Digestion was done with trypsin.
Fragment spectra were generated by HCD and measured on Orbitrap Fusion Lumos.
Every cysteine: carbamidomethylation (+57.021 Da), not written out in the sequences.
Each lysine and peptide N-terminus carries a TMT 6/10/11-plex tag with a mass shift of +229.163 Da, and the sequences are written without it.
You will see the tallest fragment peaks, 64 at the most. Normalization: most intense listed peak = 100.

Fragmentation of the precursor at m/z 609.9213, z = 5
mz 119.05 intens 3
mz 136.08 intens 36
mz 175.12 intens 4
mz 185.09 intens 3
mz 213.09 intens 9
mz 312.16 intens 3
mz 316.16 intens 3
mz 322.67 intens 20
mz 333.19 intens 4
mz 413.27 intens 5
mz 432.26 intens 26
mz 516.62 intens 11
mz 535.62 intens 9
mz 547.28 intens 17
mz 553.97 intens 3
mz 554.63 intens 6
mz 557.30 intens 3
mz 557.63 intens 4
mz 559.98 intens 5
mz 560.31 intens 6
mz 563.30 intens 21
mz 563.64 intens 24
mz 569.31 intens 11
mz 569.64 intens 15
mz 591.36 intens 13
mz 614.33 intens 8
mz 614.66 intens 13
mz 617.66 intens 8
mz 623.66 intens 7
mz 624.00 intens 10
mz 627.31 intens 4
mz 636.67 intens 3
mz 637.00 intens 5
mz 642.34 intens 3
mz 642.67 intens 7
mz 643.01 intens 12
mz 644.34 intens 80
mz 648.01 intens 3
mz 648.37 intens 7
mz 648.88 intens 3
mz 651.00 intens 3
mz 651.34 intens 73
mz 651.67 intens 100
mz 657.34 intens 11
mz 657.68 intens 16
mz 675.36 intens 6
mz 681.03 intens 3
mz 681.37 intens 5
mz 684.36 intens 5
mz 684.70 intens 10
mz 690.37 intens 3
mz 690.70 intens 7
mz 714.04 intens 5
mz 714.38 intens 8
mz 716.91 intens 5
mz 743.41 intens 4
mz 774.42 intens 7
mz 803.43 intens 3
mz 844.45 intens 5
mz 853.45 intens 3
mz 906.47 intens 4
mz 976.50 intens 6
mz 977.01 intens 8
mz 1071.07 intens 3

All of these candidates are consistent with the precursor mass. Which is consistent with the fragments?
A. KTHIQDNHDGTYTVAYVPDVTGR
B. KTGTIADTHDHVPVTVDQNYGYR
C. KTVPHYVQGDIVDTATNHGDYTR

Answer: A
In terms of matched b and y ions, the counts are 20 for A, 1 for B and 1 for C.

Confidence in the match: firm, 99%
Fragment annotation: 136.08 Imm-Y | 175.12 y1 | 185.09 int(PD-CO) | 213.09 int(PD) | 312.16 int(VPD) | 316.16 y3-NH3 | 322.67 y6 2+ | 333.19 y3 | 413.27 b3 2+ | 432.26 y4 | 516.62 b9 3+ | 535.62 b10 3+ | 547.28 y5 | 569.31 b11 3+ | 569.64 b11 3+ 13C | 591.36 b6 2+ | 623.66 b12 3+ | 624.00 b12 3+ 13C | 627.31 y6-NH3 | 644.34 y6 | 657.34 b13 3+ | 657.68 b13 3+ 13C | 690.37 b14 3+ | 690.70 b14 3+ 13C | 714.04 b15 3+ | 714.38 b15 3+ 13C | 716.91 b8 2+ | 743.41 y7 | 774.42 b9 2+ | 844.45 b11-H2O 2+ | 853.45 b11 2+ | 906.47 y8 | 976.50 b13-H2O 2+ | 977.01 b13-H2O 2+ 13C